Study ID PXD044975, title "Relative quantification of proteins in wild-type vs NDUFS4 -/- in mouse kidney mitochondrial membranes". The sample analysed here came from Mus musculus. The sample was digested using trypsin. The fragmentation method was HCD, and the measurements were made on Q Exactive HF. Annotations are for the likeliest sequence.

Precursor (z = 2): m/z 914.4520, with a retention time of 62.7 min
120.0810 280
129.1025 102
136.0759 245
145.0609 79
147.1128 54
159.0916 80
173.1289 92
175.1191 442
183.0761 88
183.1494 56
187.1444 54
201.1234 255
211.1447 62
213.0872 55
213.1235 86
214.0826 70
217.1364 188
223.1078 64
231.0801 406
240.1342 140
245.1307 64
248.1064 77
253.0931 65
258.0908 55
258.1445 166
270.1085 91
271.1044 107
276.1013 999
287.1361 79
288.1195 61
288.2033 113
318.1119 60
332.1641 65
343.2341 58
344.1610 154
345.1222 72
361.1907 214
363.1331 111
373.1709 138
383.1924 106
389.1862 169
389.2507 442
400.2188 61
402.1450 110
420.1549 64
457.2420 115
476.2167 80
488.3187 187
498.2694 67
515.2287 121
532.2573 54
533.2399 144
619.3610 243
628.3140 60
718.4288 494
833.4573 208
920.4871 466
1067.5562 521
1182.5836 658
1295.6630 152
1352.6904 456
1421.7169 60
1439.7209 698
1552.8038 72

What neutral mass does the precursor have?
By the relation M = (m/z − 1.00728) × 2, M is 1826.889 Da.

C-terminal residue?
That is arginine (R).

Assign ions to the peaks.
120.0810 = imm(F), 145.0609 = b_2, 173.1289 = internal IS-CO, 175.1191 = y_1, 201.1234 = internal IS, 217.1364 = internal MI-CO, 240.1342 = internal ISG-H2O, 245.1307 = internal MI, 248.1064 = a_3, 258.0908 = b_3-H2O, 258.1445 = internal ISG, 276.1013 = b_3, 288.2033 = y_2, 332.1641 = internal MIS, 361.1907 = a_4, 373.1709 = internal SGLD, 389.1862 = b_4, 389.2507 = y_3, 476.2167 = b_5, 488.3187 = y_4, 515.2287 = b_6-H2O, 533.2399 = b_6, 619.3610 = y_5, 628.3140 = b_7-H2O, 718.4288 = y_6, 833.4573 = y_7, 920.4871 = y_8, 1067.5562 = y_9, 1182.5836 = y_10, 1295.6630 = y_11, 1352.6904 = y_12, 1421.7169 = y_13-H2O, 1439.7209 = y_13, 1552.8038 = y_14

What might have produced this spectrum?
SGMISGLDFSDVMVTIR
Conf.: almost certain